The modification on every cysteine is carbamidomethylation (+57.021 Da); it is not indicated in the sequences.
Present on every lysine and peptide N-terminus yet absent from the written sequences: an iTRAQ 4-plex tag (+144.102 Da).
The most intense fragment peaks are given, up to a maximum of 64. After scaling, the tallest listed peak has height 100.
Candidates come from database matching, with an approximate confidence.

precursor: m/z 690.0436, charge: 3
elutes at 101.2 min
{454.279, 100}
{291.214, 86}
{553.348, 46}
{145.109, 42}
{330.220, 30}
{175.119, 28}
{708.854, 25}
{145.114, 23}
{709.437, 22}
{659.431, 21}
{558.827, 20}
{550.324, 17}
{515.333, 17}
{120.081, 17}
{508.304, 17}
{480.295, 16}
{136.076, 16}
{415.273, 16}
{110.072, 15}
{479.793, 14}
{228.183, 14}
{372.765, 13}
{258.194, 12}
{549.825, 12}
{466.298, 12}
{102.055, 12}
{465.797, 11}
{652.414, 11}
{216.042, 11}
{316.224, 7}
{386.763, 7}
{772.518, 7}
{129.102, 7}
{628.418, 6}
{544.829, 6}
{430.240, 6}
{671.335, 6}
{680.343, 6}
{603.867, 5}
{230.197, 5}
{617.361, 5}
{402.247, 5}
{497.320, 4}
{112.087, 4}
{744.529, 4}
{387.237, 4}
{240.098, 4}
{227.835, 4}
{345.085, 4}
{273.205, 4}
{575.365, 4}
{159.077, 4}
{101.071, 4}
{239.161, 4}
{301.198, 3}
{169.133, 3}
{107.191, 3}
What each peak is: 102.055 imm. E, 136.076 imm. Y, 145.109 tag ion, 159.077 internal-GT, 216.042 imm. Y(ph), 230.197 a1, 258.194 b1, 273.205 y1-H2O, 291.214 y1, 330.220 b3 2+, 345.085 internal-TY(ph), 386.763 b4 2+, 387.237 b2, 402.247 internal-EK, 415.273 b5 2+, 454.279 y2, 479.793 b6 2+, 480.295 b6 2+ isotope, 497.320 internal-EKI-H2O, 508.304 b7 2+, 515.333 internal-EKI, 549.825 b8-H2O 2+, 553.348 y3, 558.827 b8 2+, 652.414 y4, 659.431 b3, 671.335 b9-H2O 2+, 680.343 b9 2+, 708.854 b10 2+, 709.437 y5, 772.518 b4
Peptide call: IEKIGEGTY(ph)GVVYK - 0.80; or IEKIGEGT(ph)YGVVYK - 0.20
From protein: Cyclin-dependent kinase 1 (Cdk1, P11440); Position in protein: 7-20; Organism: Mus musculus; Precursor neutral mass: 2067.109 Da

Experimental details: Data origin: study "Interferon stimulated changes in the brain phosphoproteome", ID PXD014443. Source organism: Mus musculus. The sample: material: primary astrocytes; extract: singly phosphorylated peptides; fraction: 2. Proteins were digested with trypsin. Acquisition instrument: Q Exactive.